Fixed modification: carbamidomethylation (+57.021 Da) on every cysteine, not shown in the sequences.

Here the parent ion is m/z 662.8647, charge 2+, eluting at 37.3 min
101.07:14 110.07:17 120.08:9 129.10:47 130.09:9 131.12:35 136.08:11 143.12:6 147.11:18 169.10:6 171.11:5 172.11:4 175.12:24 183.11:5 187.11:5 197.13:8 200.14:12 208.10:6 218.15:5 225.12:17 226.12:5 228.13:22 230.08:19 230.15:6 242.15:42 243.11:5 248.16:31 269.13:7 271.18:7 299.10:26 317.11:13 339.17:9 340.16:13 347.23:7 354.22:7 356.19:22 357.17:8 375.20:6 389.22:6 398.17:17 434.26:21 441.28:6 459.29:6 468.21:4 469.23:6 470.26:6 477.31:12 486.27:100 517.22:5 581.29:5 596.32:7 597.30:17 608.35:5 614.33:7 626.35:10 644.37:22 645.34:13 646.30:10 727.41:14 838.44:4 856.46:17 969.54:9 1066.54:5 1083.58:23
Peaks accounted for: y1 147.11; y2 218.15; y4 389.22; y5 486.27; y6 614.33; y7 727.41; y8 856.46; y9 969.54; y10 1083.58; b2 242.15; b3 356.19; y1-18 129.10; y1-17 130.09; y2-18 200.14; y6-17 597.30; y10-17 1066.54; b2-17 225.12; b3-17 339.17; b5-17 581.29; int. GNA 243.11; int. PGN 269.13; int. PGNA 340.16; immonium Q 101.07
Top hit: LQNLQ[+0.9840]LQPGNAK
Estimated confidence: high, 99%
Modifications: deamidation on Q5
Molecular formula: C57H97N17O19
Calculated monoisotopic mass: 1323.7147 Da
Cleavages seen: 9 of 11
Species: Homo sapiens

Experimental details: Species: Homo sapiens. Conditions of this sample: material: liver tissue; method: LC-MS/MS, Q Exactive HF. Digestion enzyme: trypsin. The method of fragmentation was HCD.